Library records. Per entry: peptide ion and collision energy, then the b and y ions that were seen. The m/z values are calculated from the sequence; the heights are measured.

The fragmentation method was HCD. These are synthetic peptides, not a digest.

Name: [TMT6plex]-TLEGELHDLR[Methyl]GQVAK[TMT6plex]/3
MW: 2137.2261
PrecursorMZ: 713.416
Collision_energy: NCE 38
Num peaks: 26
331.218 11 b(1)
376.276 10 y(1)
444.302 6 b(2)
447.313 11 y(2)
451.293 2 y(6)^2
505.279 4 b(7)^2
507.835 100 y(7)^2
546.381 6 y(3)
562.793 16 b(8)^2
565.348 3 y(8)^2
573.345 9 b(3)
619.335 3 b(9)^2
630.366 5 b(4)
633.878 3 y(9)^2
674.440 3 y(4)
690.420 6 y(10)^2
704.393 4 b(10)^2
731.461 19 y(5)
759.409 18 b(5)
783.452 8 y(12)^2
846.468 2 b(13)^2
847.973 3 y(13)^2
872.493 12 b(6)
904.515 5 y(14)^2
1009.552 3 b(7)
1124.578 20 b(8)

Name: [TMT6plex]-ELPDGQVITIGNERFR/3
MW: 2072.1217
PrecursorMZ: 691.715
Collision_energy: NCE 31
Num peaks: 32
175.119 23 y(1)
239.648 35 y(3)^2
304.169 2 y(4)^2
322.187 8 y(2)
359.213 29 b(1)
361.191 2 y(5)^2
389.701 4 y(6)^2
446.243 7 y(7)^2
472.297 49 b(2)
478.288 5 y(3)
496.767 11 y(8)^2
553.309 10 y(9)^2
569.350 1 b(3)
602.844 7 y(10)^2
607.331 1 y(4)
666.873 1 y(11)^2
684.377 47 b(4)
695.383 100 y(12)^2
721.374 2 y(5)
741.398 9 b(5)
752.897 2 y(13)^2
778.395 13 y(6)
801.423 23 y(14)^2
857.965 13 y(15)^2
869.457 40 b(6)
876.478 6 b(14)^2
891.480 5 y(7)
950.012 6 b(15)^2
968.525 15 b(7)
992.527 10 y(8)
1081.609 2 b(8)
1105.611 4 y(9)

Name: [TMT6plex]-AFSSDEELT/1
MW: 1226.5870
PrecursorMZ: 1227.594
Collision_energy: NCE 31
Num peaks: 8
301.207 29 b(1)
448.276 28 b(2)
535.308 21 b(3)
622.340 11 b(4)
737.367 78 b(5)
866.409 42 b(6)
995.452 100 b(7)
1108.536 42 b(8)

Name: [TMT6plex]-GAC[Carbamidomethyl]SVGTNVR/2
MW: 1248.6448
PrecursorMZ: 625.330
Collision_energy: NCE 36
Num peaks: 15
175.119 100 y(1)
274.187 8 y(2)
287.192 14 b(1)
358.229 26 b(2)
518.259 25 b(3)
546.299 14 y(5)
605.291 57 b(4)
704.360 58 b(5)
732.400 25 y(7)
761.381 39 b(6)
862.429 33 b(7)
892.431 31 y(8)
963.468 13 y(9)
976.472 83 b(8)
1075.540 32 b(9)

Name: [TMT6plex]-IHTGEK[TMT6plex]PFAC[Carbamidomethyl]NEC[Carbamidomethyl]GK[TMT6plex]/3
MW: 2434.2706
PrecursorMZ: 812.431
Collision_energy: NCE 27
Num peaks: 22
343.254 57 b(1)
376.276 15 y(1)
433.297 12 y(2)
480.313 17 b(2)
562.845 80 b(6)^2
593.328 25 y(3)
656.305 13 y(9)^2
684.906 23 b(8)^2
720.424 27 b(9)^2
722.370 14 y(4)
767.425 19 b(5)
834.934 46 y(10)^2
836.413 13 y(5)
857.461 22 b(11)^2
899.455 19 y(11)^2
921.982 25 b(12)^2
927.966 44 y(12)^2
978.490 40 y(13)^2
996.444 26 y(6)
1047.019 100 y(14)^2
1067.481 12 y(7)
1311.602 16 y(9)

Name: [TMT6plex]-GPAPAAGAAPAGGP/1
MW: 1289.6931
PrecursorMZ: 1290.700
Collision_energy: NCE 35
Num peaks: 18
116.071 5 y(1)
173.092 4 y(2)
230.114 6 y(3)
287.192 25 b(1)
301.151 4 y(4)
384.244 12 b(2)
398.203 32 y(5)
455.282 88 b(3)
469.241 11 y(6)
552.334 8 b(4)
623.371 48 b(5)
694.409 35 b(6)
751.430 60 b(7)
822.467 100 b(8)
836.426 4 y(11)
893.504 63 b(9)
1061.594 9 b(11)
1118.616 5 b(12)

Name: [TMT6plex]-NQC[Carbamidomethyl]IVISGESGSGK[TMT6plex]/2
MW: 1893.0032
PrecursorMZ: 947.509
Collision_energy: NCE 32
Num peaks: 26
344.213 34 b(1)
376.276 25 y(1)
433.297 19 y(2)
472.272 33 b(2)
520.329 14 y(3)
577.351 20 y(4)
632.302 58 b(3)
664.383 42 y(5)
745.386 63 b(4)
793.425 10 y(6)
844.455 100 b(5)
850.447 40 y(7)
937.479 93 y(8)
957.539 60 b(6)
1044.571 25 b(7)
1050.563 68 y(9)
1101.592 6 b(8)
1149.631 49 y(10)
1230.635 21 b(9)
1262.715 16 y(11)
1317.667 6 b(10)
1374.688 5 b(11)
1422.746 22 y(12)
1461.720 3 b(12)
1518.742 3 b(13)
1550.805 10 y(13)

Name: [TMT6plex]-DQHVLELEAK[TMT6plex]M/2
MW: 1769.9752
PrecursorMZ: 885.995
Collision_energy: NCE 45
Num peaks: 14
345.197 100 b(1)
473.256 69 b(2)
507.316 13 y(2)
578.353 13 y(3)
610.315 73 b(3)
707.396 6 y(4)
709.383 25 b(4)
820.480 4 y(5)
822.467 10 b(5)
949.523 3 y(6)
951.510 9 b(6)
1062.607 3 y(7)
1064.594 2 b(7)
1161.675 2 y(8)

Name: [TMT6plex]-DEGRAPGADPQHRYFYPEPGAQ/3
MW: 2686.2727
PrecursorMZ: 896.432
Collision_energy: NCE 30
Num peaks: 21
147.076 7 y(1)
218.114 5 y(2)
275.135 2 y(3)
344.185 3 b(4)^2
345.197 4 b(1)
372.188 23 y(4)
379.703 1 b(5)^2
474.240 2 b(2)
549.773 100 b(9)^2
598.283 3 y(6)
662.328 1 b(11)^2
761.346 1 y(7)
808.908 1 b(13)^2
888.410 1 y(15)^2
963.974 2 b(15)^2
1045.506 3 b(16)^2
1098.538 13 b(9)
1158.553 13 b(18)^2
1235.590 2 b(20)^2
1271.109 2 b(21)^2
1589.750 13 y(13)

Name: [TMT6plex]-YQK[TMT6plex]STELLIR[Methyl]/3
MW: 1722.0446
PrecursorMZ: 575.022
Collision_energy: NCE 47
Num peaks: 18
189.135 100 y(1)
302.219 6 y(2)
393.234 20 b(1)
415.303 4 y(3)
439.779 6 b(3)^2
483.295 6 b(4)^2
521.292 12 b(2)
528.387 11 y(4)
533.818 12 b(5)^2
598.340 53 b(6)^2
601.887 2 y(8)^2
654.882 9 b(7)^2
657.429 4 y(5)
665.916 1 y(9)^2
711.424 1 b(8)^2
758.477 3 y(6)
845.509 6 y(7)
1195.672 2 b(6)

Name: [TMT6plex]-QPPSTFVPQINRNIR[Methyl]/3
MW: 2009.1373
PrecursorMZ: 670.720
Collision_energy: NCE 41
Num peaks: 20
120.081 49 imm(F)
189.135 64 y(1)
302.219 4 y(2)
358.229 100 b(1)
416.262 4 y(3)
455.282 8 b(2)
512.804 20 y(8)^2
562.338 4 y(9)^2
635.873 5 y(10)^2
639.366 8 b(4)
686.406 8 y(5)
729.912 9 y(12)^2
740.414 26 b(5)
778.439 28 y(13)^2
826.965 60 y(14)^2
887.482 15 b(6)
911.512 4 b(14)^2
986.551 4 b(7)
1024.601 20 y(8)
1555.870 2 y(13)

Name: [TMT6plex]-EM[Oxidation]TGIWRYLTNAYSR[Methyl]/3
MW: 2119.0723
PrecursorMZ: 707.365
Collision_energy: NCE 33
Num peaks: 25
189.135 64 y(1)
276.167 7 y(2)
359.213 23 b(1)
439.230 10 y(3)
510.267 11 y(4)
560.295 19 b(7)^2
579.307 10 y(9)^2
607.296 8 b(3)
624.310 25 y(5)
664.317 22 b(4)
672.346 11 y(10)^2
698.368 6 b(9)^2
725.358 45 y(6)
748.892 6 b(10)^2
757.399 100 y(12)^2
777.401 31 b(5)
805.914 12 b(11)^2
807.923 14 y(13)^2
838.442 17 y(7)
841.432 25 b(12)^2
881.441 11 y(14)^2
922.964 12 b(13)^2
963.481 5 b(6)
966.480 15 b(14)^2
1001.505 32 y(8)

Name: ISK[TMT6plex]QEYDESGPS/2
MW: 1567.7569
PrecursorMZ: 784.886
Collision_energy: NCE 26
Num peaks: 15
203.103 92 y(2)
260.124 38 y(3)
347.156 12 y(4)
547.290 11 b(7)^2
611.811 14 b(8)^2
655.327 9 b(9)^2
683.838 16 b(10)^2
686.440 15 b(4)
732.364 10 b(11)^2
815.482 13 b(5)
978.546 19 b(6)
1093.573 25 b(7)
1222.615 58 b(8)
1309.647 53 b(9)
1366.669 100 b(10)

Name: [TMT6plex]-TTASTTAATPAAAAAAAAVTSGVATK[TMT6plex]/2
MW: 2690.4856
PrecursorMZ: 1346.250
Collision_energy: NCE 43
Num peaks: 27
331.218 46 b(1)
376.276 64 y(1)
432.266 53 b(2)
477.323 61 y(2)
503.303 70 b(3)
548.361 67 y(3)
590.335 64 b(4)
647.429 11 y(4)
691.382 57 b(5)
704.450 28 y(5)
791.482 35 y(6)
792.430 71 b(6)
863.467 100 b(7)
892.530 37 y(7)
934.504 93 b(8)
1035.552 70 b(9)
1062.636 14 y(9)
1133.673 10 y(10)
1203.642 8 b(11)
1204.710 11 y(11)
1274.679 7 b(12)
1275.747 8 y(12)
1345.716 5 b(13)
1346.784 5 y(13)
1416.753 5 b(14)
1417.821 5 y(14)
1656.948 3 y(17)